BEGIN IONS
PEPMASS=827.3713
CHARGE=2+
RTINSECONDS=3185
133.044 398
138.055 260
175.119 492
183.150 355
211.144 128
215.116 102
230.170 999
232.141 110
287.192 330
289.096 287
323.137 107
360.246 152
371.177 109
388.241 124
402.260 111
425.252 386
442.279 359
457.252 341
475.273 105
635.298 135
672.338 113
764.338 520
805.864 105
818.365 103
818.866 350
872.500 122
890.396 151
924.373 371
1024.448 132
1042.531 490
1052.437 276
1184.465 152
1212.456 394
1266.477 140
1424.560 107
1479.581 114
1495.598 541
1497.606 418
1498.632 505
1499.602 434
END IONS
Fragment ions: 175.119 is y1 +R | 232.141 is y2 +G | 442.279 is y4 +PL | 890.396 is y7 +C(+57.02)QC(+57.02) | 287.192 is b1 +(+229.16)-G | 388.241 is b2 +T | 475.273 is b3 +S | 635.298 is b4 +C(+57.02) | 764.338 is b5 +E | 924.373 is b6 +C(+57.02) | 1052.437 is b7 +Q | 1212.456 is b8 +C(+57.02) | 215.116 is y2-NH3 | 425.252 is y4-NH3 | 457.252 is b3-H2O | 360.246 is a2 | 1184.465 is a8 | 818.365 is p-H2O++ | 818.866 is p-NH3++ | 183.150 is int. PL-CO | 211.144 is int. PL | 289.096 is int. C(+57.02)Q | 371.177 is int. C(+57.02)PL | 133.044 is imm C(cam) | 230.170 is intact tag
Candidate peptides:
1. (+229.16)-GTSC(+57.02)EC(+57.02)QC(+57.02)PLGR, probability 99%
Mods: a TMT 6/10/11-plex tag on the N-terminus, carbamidomethylation on C4, carbamidomethylation on C6 and carbamidomethylation on C8; Elemental formula: C61[13C]4H109N20[15N]O23S3; Precursor error: +0.5 ppm; Share of listed intensity explained: 66%; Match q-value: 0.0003; Protein match: MACPF domain-containing protein (C8A, A0ABI8A625); Precursor neutral mass: 1652.728 Da; Order taken from the database: P9-L10

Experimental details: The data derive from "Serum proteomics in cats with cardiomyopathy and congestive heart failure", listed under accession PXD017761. Sample species: Felis catus. The sample: material: serum. Enzymatic digestion was performed using trypsin. Note that the instrument was Q Exactive.